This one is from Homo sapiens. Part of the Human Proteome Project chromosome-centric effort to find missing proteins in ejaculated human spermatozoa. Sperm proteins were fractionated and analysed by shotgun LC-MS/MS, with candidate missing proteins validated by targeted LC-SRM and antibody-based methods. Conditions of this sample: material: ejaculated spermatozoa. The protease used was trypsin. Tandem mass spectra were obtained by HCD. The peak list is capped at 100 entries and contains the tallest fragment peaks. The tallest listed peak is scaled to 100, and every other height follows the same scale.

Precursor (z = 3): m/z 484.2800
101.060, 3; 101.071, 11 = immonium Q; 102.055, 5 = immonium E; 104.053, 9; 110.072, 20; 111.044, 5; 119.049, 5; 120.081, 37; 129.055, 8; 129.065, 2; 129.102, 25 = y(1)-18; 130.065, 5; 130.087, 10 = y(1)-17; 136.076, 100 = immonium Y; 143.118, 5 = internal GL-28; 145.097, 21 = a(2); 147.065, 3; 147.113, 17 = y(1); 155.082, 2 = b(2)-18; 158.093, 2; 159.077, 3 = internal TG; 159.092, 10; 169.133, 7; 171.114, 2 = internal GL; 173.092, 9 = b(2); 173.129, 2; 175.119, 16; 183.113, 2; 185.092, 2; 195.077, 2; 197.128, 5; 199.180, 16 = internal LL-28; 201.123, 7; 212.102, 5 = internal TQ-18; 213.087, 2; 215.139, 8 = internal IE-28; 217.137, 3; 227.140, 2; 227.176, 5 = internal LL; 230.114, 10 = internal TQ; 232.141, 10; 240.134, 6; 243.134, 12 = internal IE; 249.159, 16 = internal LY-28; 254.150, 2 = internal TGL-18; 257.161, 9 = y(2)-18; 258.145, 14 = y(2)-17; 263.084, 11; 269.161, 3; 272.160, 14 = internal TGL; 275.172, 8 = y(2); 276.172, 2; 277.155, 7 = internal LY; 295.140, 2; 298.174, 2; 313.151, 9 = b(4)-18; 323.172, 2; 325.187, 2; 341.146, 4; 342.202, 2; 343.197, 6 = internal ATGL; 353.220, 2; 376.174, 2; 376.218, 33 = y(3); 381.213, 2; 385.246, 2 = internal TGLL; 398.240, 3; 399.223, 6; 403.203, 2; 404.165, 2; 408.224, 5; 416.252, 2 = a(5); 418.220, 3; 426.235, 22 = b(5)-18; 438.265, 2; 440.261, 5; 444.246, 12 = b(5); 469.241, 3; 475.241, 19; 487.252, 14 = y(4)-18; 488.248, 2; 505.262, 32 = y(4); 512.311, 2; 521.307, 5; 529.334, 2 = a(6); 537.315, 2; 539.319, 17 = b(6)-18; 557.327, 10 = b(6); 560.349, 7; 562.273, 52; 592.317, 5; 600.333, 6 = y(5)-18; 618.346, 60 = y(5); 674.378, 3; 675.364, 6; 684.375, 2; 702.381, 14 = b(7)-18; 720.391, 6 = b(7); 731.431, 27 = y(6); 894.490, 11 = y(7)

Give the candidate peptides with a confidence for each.
* TATGLLYIIETQK | 90%

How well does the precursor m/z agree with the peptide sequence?
The deviation from the calculated m/z of 484.2766 is +7.1 ppm.

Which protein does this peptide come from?
Intermembrane lipid transfer protein VPS13A (VPS13A, Q96RL7), residues 631 to 643.